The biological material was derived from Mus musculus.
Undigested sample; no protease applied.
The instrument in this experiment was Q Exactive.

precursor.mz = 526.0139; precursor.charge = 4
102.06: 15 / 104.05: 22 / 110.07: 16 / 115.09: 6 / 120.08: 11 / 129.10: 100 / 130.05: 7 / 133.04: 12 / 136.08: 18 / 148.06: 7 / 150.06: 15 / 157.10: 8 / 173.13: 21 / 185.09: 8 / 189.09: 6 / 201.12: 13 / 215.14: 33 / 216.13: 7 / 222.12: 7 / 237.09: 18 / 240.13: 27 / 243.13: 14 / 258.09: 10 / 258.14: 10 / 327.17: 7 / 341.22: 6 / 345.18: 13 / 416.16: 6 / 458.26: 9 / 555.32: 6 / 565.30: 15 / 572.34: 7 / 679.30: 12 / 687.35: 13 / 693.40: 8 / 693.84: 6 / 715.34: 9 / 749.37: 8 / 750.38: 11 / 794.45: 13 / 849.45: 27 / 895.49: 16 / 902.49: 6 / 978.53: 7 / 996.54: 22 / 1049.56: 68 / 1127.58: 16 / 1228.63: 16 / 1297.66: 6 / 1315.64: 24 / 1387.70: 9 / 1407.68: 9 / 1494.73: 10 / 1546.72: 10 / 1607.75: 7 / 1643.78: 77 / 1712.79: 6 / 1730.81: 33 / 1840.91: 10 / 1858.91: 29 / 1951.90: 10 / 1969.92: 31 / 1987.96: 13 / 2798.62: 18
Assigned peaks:
y1 +M: 150.06
y2 +S: 237.09
y5 +SKL: 565.30
y6 +K: 693.40
y7 +T: 794.45
y8 +T: 895.49
y9 +T: 996.54
y10 +M: 1127.58
y11 +T: 1228.63
y14 +C[Carbamidomethyl]AS: 1546.72
y15 +P: 1643.78
y16 +S: 1730.81
y17 +K: 1858.91
y18 +E: 1987.96
b2 +LE: 243.13
b4 +KS: 458.26
b6 +PC[Carbamidomethyl]: 715.34
y9-H2O: 978.53
y12-H2O: 1297.66
y16-H2O: 1712.79
y17-H2O: 1840.91
y18-H2O: 1969.92
a2: 215.14
a6: 687.35
int. SP-CO: 157.10
int. LS-CO: 173.13
int. SP: 185.09
int. ST: 189.09
int. LS: 201.12
int. KS: 216.13
int. EK-H2O: 240.13
int. PC[Carbamidomethyl]: 258.09
int. EK: 258.14
int. EKS-H2O: 327.17
int. EKS: 345.18
int. SPC[Carbamidomethyl]A: 416.16
immonium E: 102.06
immonium M: 104.05
immonium C(cam): 133.04
Proposed sequence: LEKSPC[Carbamidomethyl]ASTMTTTKSKLSM
Confidence: very strong
Modifications: carbamidomethylation on C6; Precursor error: -0.0 ppm; Intensity explained: 60%; Backbone bonds with an ion: 15 of 18; From protein: V-set and immunoglobulin domain-containing protein 2 (Vsig2, Q9Z109); Species: Mus musculus; Precursor neutral mass: 2100.026 Da; Stretches of unproven order: A7-S8, S15-L17